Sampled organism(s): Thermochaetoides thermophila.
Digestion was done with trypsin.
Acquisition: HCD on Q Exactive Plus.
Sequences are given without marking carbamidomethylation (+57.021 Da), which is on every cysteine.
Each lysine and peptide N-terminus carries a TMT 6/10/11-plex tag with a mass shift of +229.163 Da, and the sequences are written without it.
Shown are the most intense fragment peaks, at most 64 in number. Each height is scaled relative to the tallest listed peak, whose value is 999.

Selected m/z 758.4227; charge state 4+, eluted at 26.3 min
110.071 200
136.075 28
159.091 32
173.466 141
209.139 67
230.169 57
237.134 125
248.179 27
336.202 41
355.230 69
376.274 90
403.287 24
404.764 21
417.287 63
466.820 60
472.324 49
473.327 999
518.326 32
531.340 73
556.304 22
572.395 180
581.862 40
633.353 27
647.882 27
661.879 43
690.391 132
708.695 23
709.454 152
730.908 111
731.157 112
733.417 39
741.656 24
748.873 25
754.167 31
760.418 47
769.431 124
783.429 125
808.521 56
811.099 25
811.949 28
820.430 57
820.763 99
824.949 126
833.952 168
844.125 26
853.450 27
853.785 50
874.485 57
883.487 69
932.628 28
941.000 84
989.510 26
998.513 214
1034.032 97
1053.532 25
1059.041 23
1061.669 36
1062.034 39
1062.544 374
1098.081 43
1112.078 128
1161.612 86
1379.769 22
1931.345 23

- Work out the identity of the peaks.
  376.274: y1 +K
473.327: y2 +P
572.395: y3 +V
709.454: y4 +H
355.230: y4^2
808.521: y5 +V
404.764: y5^2
518.326: y8^2 +AGV
633.353: y10^2 +DD
733.417: y12^2 +TV
417.287: b3^2 +KFV
932.628: b4 +V
466.820: b4^2
1061.669: b5 +E
531.340: b5^2
581.862: b6^2 +T
661.879: b7^2 +C
1379.769: b8 +G
690.391: b8^2
783.429: b9^2 +W
833.952: b10^2 +T
883.487: b11^2 +V
941.000: b12^2 +D
998.513: b13^2 +D
1034.032: b14^2 +A
1062.544: b15^2 +G
1112.078: b16^2 +V
1161.612: b17^2 +V
820.430: b18^3 +H
853.450: b19^3 +V
824.949: b10-H2O^2
874.485: b11-H2O^2
989.510: b13-H2O^2
1053.532: b15-H2O^2
754.167: parent-NH3^4
209.139: int(VH-CO)
237.134: int(VH)
336.202: int(VVH)
110.071: Imm-H
159.091: Imm-W
230.169: tag ion
820.763: b18^3 13C
853.785: b19^3 13C

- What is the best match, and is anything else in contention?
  {"KFVVETCGWTVDDAGVVHVPK": "99%"}

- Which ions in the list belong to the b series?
  b3, b4, b5, b6, b7, b8, b9, b10, b11, b12, b13, b14, b15, b16, b17, b18 and b19.

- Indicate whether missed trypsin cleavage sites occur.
  1 skipped, after K1.